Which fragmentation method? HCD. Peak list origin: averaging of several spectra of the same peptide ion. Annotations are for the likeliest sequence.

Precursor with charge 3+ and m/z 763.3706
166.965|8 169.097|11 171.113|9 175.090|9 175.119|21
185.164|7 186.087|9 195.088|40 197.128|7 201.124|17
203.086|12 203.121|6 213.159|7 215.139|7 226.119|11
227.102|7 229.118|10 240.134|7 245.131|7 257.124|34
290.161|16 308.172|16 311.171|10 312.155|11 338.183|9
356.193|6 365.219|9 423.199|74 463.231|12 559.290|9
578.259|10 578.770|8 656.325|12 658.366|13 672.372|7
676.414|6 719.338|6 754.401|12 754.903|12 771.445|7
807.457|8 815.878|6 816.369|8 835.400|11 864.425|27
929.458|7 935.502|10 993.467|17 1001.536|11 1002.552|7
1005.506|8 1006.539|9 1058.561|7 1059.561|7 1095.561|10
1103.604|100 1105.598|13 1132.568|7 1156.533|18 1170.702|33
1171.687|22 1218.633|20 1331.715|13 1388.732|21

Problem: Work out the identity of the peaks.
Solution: 463.231 = y4 | 578.259 = y5 +D | 864.425 = y8 +TGK | 993.467 = y9 +E | 1156.533 = y10 +Y | 578.770 = y10++ | 815.878 = y14++ | 929.458 = y16++ +KV | 203.086 = b2 +VC | 559.290 = b5 +LDK | 658.366 = b6 +V | 771.445 = b7 +I | 1001.536 = b9 +ET | 1132.568 = b10 +M | 201.124 = y2-NH3 | 175.090 = a2 | 816.369 = y14++ 13C | 1002.552 = b9 13C

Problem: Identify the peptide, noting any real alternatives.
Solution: VCLDKVIETMYETGKDMNAK
Match confidence: very strong

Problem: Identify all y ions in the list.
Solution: y4, y5, y8, y9, y10, y14 and y16.